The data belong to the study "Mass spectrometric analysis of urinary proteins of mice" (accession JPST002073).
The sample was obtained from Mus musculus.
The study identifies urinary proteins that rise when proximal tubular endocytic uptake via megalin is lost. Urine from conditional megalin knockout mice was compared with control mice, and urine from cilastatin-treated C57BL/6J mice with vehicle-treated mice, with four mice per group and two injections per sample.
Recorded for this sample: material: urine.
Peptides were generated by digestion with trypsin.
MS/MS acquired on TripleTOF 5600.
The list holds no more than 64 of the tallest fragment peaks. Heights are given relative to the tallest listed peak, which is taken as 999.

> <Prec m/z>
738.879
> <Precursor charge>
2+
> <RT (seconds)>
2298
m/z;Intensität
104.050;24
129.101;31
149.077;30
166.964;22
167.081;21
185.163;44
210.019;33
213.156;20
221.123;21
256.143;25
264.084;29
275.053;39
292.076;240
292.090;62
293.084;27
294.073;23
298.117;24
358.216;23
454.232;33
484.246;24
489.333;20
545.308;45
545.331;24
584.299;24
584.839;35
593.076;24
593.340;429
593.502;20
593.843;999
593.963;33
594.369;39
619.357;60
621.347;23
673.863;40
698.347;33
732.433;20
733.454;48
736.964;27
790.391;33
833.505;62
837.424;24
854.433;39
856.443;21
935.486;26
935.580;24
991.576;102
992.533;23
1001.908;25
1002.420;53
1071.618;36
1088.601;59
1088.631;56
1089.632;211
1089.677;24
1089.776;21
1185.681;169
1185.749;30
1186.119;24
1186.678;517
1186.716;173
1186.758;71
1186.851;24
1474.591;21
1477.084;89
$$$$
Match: MC(cam)PPGTTLMLISR [0.99]
Calculated mass: 1475.7299 Da
Bonds covered: 6 of 12
Species: Mus musculus
Fragment annotation:
immonium M	104.05
a2	264.08
b2	292.08
y6-NH3^2	358.22
PPGTT internal	454.23
y11^2	593.34
y5	619.36
y6	732.43
y7	833.51
y9	991.58
y10	1088.60
y11	1185.68